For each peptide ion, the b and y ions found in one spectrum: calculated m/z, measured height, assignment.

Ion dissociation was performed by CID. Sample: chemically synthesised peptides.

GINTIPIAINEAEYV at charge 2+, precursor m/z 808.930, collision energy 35
(281.15 2.0%) <y2>; (386.20 4.0%) <b4>; (410.19 2.0%) <y3>; (481.23 24.0%) <y4>
(499.29 25.0%) <b5>; (596.34 2.0%) <b6>; (709.42 8.0%) <b7>; (724.31 14.0%) <y6>
(780.46 10.0%) <b8>; (837.40 4.0%) <y7>; (893.55 11.0%) <b9>; (908.44 12.0%) <y8>
(1118.57 100.0%) <y10>; (1336.71 5.0%) <b13>

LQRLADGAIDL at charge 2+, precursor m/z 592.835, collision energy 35
(242.15 4.0%) <b2>; (247.13 23.0%) <y2>; (291.69 1.0%) <b5^2+>; (349.20 1.0%) <b6^2+>
(360.21 7.0%) <y3>; (377.71 1.0%) <b7^2+>; (398.25 10.0%) <b3>; (413.23 14.0%) <b8^2+>
(469.77 16.0%) <b9^2+>; (472.26 3.0%) <y9^2+>; (488.27 4.0%) <y5>; (511.34 14.0%) <b4>
(527.29 100.0%) <b10^2+>; (536.29 5.0%) <y10^2+>; (582.37 12.0%) <b5>; (603.30 3.0%) <y6>
(674.34 4.0%) <y7>; (697.40 15.0%) <b6>; (754.42 5.0%) <b7>; (787.42 4.0%) <y8>
(825.46 34.0%) <b8>; (938.54 54.0%) <b9>; (943.52 4.0%) <y9>; (1053.57 5.0%) <b10>

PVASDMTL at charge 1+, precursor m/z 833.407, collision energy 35
(268.17 6.0%) <b3>; (355.20 12.0%) <b4>; (470.22 50.0%) <b5>; (566.25 7.0%) <y5>
(601.27 45.0%) <b6>; (637.29 15.0%) <y6>; (702.31 100.0%) <b7>; (736.35 4.0%) <y7>

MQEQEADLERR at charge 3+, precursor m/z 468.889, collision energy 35
(166.11 4.0%) <y2^2+>; (175.12 1.0%) <y1>; (260.11 14.0%) <b2>; (287.18 10.0%) <y4^2+>
(331.22 3.0%) <y2>; (344.69 2.0%) <y5^2+>; (380.21 8.0%) <y6^2+>; (389.15 4.0%) <b3>
(444.73 6.0%) <y7^2+>; (460.26 14.0%) <y3>; (508.76 18.0%) <y8^2+>; (573.35 100.0%) <y4>
(637.31 38.0%) <y10^2+>; (646.25 2.0%) <b5>; (832.31 1.0%) <b7>